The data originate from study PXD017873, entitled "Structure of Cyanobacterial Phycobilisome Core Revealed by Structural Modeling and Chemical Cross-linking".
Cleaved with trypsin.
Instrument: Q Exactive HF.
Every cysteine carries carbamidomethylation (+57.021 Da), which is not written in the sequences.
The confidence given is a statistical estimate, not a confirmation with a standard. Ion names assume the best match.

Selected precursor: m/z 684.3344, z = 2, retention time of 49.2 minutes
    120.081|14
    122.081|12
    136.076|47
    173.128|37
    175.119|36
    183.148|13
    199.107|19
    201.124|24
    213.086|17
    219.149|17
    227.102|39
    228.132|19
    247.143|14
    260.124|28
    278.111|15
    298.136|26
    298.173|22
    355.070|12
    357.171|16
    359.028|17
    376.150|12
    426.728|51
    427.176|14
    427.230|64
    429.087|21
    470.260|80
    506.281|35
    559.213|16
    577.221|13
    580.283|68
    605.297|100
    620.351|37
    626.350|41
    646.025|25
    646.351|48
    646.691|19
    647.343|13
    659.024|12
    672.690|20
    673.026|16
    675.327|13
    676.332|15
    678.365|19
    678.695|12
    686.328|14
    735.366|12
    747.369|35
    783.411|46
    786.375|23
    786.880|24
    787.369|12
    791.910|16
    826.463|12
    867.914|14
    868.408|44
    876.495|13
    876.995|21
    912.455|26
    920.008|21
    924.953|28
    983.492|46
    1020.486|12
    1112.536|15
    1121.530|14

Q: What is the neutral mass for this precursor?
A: The m/z less the proton mass (1.00728), all multiplied by 2, is 1366.654 Da.

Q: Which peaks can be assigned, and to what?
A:
- 605.297: y10++
- 136.076: imm. Y
- 783.411: y6+
- 983.492: y8+
- 620.351: y5+
- 175.119: y1+
- 912.455: y7+
- 228.132: a3+
- 1112.536: y9+
- 120.081: imm. F
- 675.327: precursor-H2O++

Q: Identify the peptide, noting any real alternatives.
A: ASPEAEYGLFQR
Confidence: 0.99

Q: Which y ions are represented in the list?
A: y1, y5, y6, y7, y8, y9 and y10.

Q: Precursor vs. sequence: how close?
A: The deviation from the calculated m/z of 684.3331 is +1.8 ppm.

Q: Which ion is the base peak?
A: m/z 605.297: y10++, the last 10 residues (PEAEYGLFQR), charge 2+.